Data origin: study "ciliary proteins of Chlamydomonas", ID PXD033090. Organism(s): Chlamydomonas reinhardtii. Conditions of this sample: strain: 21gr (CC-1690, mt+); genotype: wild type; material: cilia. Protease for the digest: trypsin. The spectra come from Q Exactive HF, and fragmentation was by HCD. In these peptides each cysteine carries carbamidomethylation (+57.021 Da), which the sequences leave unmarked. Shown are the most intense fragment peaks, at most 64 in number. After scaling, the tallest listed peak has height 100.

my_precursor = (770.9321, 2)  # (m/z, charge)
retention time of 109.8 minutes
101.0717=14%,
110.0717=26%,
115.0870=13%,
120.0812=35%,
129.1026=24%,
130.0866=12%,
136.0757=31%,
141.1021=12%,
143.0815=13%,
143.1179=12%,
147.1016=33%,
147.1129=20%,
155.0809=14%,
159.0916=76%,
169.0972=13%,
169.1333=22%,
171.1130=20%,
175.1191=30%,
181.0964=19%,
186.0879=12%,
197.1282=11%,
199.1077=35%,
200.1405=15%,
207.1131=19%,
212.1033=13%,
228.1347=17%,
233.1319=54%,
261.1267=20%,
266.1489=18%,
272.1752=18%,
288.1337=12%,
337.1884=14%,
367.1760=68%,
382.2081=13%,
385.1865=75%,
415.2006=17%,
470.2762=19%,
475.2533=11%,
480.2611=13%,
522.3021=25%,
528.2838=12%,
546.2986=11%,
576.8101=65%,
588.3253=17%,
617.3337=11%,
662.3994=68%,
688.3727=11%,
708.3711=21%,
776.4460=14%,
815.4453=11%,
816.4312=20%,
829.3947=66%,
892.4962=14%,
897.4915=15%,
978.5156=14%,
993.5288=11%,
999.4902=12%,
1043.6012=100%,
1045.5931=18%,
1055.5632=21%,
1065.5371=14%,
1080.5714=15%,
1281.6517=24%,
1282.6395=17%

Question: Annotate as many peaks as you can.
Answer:
147.1129: y1
662.3994: y6
776.4460: y7
1043.6012: y10
522.3021: y10^2+
199.1077: b2
385.1865: b3
129.1026: y1-H2O
130.0866: y1-NH3
181.0964: b2-H2O
367.1760: b3-H2O
480.2611: b4-H2O
1055.5632: b10-H2O
171.1130: a2
266.1489: internal PPA
382.2081: internal PGLN
110.0717: immonium H
159.0916: immonium W

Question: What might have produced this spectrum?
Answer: PTWLPGLNPPAHLK
Reliability: probable

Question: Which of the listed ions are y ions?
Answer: y1, y6, y7 and y10.